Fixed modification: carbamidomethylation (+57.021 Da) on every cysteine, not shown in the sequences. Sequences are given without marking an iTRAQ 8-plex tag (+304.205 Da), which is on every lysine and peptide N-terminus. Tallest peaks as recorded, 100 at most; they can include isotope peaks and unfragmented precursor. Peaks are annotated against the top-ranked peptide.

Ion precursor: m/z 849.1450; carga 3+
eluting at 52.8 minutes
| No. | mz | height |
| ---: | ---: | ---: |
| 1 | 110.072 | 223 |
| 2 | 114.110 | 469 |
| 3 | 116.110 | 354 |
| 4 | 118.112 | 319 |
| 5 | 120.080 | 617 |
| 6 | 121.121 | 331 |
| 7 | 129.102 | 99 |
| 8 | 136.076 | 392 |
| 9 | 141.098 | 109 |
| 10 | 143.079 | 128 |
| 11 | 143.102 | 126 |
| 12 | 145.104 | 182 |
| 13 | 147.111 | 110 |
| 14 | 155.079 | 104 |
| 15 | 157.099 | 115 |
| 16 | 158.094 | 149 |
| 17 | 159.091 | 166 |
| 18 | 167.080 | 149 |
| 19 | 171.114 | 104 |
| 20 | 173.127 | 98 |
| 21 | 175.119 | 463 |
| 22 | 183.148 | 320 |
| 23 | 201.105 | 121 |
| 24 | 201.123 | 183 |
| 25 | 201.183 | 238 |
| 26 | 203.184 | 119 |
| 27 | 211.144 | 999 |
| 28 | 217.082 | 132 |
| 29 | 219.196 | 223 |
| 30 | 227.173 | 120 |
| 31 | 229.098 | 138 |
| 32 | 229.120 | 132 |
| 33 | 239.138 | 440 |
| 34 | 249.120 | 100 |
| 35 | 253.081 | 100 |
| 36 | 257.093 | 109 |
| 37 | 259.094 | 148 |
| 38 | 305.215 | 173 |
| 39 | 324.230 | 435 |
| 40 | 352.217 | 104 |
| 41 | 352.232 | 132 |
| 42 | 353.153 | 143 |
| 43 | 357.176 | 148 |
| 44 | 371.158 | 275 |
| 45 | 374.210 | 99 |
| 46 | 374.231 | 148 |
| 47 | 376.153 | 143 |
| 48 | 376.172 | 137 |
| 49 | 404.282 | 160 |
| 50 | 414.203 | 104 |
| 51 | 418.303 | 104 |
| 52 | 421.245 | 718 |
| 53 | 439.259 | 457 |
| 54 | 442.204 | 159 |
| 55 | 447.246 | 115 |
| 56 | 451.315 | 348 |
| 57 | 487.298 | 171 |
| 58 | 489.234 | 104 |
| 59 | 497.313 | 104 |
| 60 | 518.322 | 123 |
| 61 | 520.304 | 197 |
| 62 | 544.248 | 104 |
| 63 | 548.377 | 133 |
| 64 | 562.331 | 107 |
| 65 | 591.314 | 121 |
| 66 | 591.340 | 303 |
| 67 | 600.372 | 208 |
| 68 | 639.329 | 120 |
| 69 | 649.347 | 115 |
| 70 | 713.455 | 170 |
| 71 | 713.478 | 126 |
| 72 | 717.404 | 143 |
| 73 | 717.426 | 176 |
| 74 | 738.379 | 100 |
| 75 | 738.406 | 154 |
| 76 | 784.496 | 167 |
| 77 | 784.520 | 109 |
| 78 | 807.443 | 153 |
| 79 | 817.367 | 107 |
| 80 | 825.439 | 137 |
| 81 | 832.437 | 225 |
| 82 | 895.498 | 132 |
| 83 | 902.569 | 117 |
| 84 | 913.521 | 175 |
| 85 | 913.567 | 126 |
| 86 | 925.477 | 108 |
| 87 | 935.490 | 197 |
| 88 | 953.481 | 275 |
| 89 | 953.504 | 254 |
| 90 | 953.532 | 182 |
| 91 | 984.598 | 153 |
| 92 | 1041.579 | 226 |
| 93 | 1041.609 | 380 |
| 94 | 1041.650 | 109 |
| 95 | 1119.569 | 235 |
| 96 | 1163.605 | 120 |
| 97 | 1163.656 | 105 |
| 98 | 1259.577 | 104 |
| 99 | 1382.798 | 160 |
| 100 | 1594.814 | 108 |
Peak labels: 175.119 -> y1+, 374.210 -> y3+, 487.298 -> y4+, 600.372 -> y5+, 713.478 -> y6+, 784.496 -> y7+, 984.598 -> y9+, 1041.609 -> y10+, 1382.798 -> y13+, 520.304 -> b2+, 591.340 -> b3+, 738.406 -> b4+, 825.439 -> b5+, 953.504 -> b6+, 1163.656 -> b8+, 158.094 -> y1-NH3+, 895.498 -> y17-H2O++, 807.443 -> b5-H2O+, 935.490 -> b6-H2O+, 324.230 -> internal-PIL, 357.176 -> internal-DLGA, 305.215 -> tag ion, 114.110 -> tag reporter, 116.110 -> tag reporter, 118.112 -> tag reporter, 121.121 -> tag reporter
Proposed peptides:
- SQAFSQPILDLGAEALILQAR (99%)
PTMs: only the fixed ones
Chemical formula: C107[13C]7H189N30[15N]O34
Calculated monoisotopic mass: 2544.4218 Da
Precursor mass error: -3.4 ppm
Backbone bonds with an ion: 14 of 20
Source protein: Armadillo repeat containing 6 (ARMC6, A0ABI7YWI0)
Organism: Felis catus
Stretches of unproven order: S1-Q2, P7-I8, L9-L11, A13-E14, Q19-A20

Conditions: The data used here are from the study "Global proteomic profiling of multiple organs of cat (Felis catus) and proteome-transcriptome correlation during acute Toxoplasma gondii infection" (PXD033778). Taxonomy: Felis catus. Conditions of this sample: time: 7 days post-infection. The digest was prepared with trypsin. MS instrument: TripleTOF 5600.